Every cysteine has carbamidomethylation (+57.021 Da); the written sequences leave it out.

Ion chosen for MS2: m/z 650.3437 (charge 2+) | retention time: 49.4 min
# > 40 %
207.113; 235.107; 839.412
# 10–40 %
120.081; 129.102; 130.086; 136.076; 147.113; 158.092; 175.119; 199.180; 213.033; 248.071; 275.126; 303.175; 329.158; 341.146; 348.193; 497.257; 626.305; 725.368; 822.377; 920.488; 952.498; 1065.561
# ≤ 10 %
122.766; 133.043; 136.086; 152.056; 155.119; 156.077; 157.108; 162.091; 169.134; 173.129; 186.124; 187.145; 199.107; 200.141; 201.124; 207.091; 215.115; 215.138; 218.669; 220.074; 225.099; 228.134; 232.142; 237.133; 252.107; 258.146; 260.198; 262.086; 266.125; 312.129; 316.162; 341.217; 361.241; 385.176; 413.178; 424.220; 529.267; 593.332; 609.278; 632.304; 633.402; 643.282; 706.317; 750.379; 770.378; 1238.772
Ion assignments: y1 +R = 175.12 | y2 +Q = 303.18 | y4 +GH = 497.26 | y5 +E = 626.31 | y6 +V = 725.37 | y7 +N = 839.41 | y8 +L = 952.50 | b2 +SF = 235.11 | b3 +L = 348.19 | y1-H2O = 157.11 | y1-NH3 = 158.09 | y5-NH3 = 609.28 | y7-NH3 = 822.38 | a2 = 207.11 | int. LN-CO = 200.14 | int. LN = 228.13 | int. HQ = 266.13 | int. LLN = 341.22 | F immonium = 120.08
Leading candidate: SFLLNVEGHQR (high)
PTMs: none | Calculated mass: 1298.6731 Da | Mass error: -0.2 ppm | Bond coverage: 8 of 10 | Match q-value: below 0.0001

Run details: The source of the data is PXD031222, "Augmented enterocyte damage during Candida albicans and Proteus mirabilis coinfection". The study covers Candida albicans and Proteus mirabilis HI4320. Pellets were bead-beaten in SDS lysis buffer; supernatants were concentrated on C4 SPE. Proteins were reduced, alkylated, acetone-precipitated and digested with trypsin/LysC. Nano-LC on a 50 cm C18 column, positive ESI, Q Exactive HF data-dependent Top15 HCD, label-free. Recorded for this sample: strain: HI4320; medium: KBM cell culture medium; treatment: none (unconditioned medium); time: 5 h. Peptides were generated by digestion with trypsin. The mass spectrometer was Q Exactive HF.